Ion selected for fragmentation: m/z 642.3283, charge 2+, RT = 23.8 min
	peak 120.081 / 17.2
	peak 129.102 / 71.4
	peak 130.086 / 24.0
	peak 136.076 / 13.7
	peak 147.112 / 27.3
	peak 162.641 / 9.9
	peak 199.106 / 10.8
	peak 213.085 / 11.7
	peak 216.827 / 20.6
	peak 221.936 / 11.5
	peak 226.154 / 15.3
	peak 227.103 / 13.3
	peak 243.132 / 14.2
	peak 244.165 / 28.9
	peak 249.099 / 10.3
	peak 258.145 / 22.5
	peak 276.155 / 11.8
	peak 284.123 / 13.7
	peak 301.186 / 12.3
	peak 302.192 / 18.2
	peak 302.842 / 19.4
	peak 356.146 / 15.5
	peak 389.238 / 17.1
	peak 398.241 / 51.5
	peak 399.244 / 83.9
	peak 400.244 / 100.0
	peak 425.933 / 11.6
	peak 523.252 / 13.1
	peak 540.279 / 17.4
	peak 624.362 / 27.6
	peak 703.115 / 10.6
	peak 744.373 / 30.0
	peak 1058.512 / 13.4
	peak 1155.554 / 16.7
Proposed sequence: KPDAQPEELEK (prob. 0.99)
PTMs: none
Elemental formula: C55H90N14O21
Backbone bonds with an ion: 6 of 10
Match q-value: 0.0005
Neutral mass: 1282.642 Da
Assigned peaks: 129.102 y_1-18, 130.086 y_1-17, 147.112 y_1, 226.154 b_2, 258.145 y_2-18, 276.155 y_2, 284.123 PDA internal, 356.146 PEE internal, 389.238 y_3, 523.252 b_5-17, 540.279 b_5, 744.373 y_6, 1058.512 y_9, 1155.554 y_10

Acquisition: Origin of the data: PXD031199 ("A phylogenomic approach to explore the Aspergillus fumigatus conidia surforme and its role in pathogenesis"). Experimental condition: material: conidial surface peptides (trypsin shaving); medium: potato dextrose agar. Protease used: trypsin. The instrument in this experiment was Q Exactive HF.